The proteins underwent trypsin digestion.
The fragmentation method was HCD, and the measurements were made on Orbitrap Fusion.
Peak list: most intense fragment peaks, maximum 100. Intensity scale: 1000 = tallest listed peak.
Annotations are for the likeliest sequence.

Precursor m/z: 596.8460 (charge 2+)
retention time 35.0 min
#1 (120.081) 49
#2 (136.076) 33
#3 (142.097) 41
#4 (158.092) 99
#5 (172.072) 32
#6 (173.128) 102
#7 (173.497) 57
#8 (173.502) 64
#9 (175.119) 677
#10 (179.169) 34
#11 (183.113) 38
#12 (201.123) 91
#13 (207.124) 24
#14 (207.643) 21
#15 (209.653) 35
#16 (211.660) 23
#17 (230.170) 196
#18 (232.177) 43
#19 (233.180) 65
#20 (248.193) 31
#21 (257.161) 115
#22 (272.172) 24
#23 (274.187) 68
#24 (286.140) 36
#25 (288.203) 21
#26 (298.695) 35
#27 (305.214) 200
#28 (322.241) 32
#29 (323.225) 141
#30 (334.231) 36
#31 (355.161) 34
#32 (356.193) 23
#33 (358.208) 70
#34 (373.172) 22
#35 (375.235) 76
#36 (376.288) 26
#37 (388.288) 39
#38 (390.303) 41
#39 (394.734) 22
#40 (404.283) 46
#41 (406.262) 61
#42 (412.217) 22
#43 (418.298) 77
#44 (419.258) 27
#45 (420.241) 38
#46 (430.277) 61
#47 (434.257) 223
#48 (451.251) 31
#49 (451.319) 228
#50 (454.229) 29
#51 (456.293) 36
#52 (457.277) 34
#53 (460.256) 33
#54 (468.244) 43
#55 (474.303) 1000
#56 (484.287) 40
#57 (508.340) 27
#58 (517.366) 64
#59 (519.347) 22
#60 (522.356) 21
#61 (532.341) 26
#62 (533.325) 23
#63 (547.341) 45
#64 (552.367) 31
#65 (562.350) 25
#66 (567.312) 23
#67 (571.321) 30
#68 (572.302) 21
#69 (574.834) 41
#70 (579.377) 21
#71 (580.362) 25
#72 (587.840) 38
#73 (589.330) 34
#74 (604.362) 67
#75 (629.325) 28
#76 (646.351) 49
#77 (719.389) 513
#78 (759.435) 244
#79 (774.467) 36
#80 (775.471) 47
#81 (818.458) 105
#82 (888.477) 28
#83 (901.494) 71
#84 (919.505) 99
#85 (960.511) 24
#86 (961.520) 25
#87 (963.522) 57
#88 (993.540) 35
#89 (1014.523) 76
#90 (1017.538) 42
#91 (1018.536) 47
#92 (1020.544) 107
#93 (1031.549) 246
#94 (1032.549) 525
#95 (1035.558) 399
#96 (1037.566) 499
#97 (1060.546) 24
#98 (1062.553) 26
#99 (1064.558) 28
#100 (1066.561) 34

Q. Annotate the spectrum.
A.
- y1, 175.119
- y2, 274.187
- y3, 375.235
- y4, 474.303
- y5, 589.330
- y6, 646.351
- y7, 759.435
- b1, 434.257
- b2, 547.341
- b3, 604.362
- b4, 719.389
- b5, 818.458
- b6, 919.505
- y1-NH3, 158.092
- y2-NH3, 257.161
- y3-NH3, 358.208
- y4-H2O, 456.293
- y4-NH3, 457.277
- y5-H2O, 571.321
- y5-NH3, 572.302
- y6-NH3, 629.325
- b6-H2O, 901.494
- a1, 406.262
- a2, 519.347
- precursor-H2O^2, 587.840
- internal VT-CO, 173.128
- internal VT-H2O, 183.113
- internal VT, 201.123
- internal LGD, 286.140
- internal GDVT, 373.172
- whole tag, 305.214

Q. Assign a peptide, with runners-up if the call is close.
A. (+304.21)-ELGDVTVR
Match probability: 0.99
Competing matches: -

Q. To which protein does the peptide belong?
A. Roundabout guidance receptor 2 (Robo2, A0ABK0LCL0), residues 633 to 640.

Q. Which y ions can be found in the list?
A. y1, y2, y3, y4, y5, y6 and y7.

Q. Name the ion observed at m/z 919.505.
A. The annotation at m/z 919.505 is b6, which stands for the first 6 residues (ELGDVT), charge 1+.